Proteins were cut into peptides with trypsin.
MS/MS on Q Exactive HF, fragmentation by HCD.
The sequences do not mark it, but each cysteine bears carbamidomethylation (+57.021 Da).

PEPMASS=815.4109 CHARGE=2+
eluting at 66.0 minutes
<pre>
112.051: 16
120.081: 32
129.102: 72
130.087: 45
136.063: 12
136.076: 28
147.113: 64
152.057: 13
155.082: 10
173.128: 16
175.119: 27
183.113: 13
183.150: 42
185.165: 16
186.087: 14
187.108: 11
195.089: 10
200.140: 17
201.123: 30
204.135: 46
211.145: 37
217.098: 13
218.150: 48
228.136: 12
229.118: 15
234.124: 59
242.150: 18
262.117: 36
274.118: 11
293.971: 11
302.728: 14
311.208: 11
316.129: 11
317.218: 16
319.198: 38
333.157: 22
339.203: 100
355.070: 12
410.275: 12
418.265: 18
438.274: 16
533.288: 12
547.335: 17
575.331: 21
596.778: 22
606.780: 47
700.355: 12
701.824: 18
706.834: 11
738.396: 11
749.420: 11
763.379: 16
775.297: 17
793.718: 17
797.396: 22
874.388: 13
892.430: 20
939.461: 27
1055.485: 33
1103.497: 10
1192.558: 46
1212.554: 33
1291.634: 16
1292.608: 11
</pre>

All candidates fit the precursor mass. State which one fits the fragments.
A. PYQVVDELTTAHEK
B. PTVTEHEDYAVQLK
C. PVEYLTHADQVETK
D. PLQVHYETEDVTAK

PLQVHYETEDVTAK, listed as D. The matched b and y ions number 1 for A, 1 for B, 1 for C and 19 for D.

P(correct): 99%
Assignments: {"y1-H2O": 129.102, "y1-NH3": 130.087, "Imm-Y": 136.076, "y1": 147.113, "a2": 183.150, "y2-H2O": 200.140, "y2-NH3": 201.123, "b2": 211.145, "y2": 218.150, "internal QV": 228.136, "internal LQ": 242.150, "a3": 311.208, "y3": 319.198, "b3": 339.203, "a4": 410.275, "y4": 418.265, "b4": 438.274, "y5": 533.288, "a5": 547.335, "b5": 575.331, "y10 2+": 596.778, "b10 2+": 606.780, "y12-NH3 2+": 701.824, "b12 2+": 706.834, "b6": 738.396, "y7": 763.379, "y8": 892.430, "y9": 1055.485, "y10": 1192.558, "b10": 1212.554, "y11": 1291.634}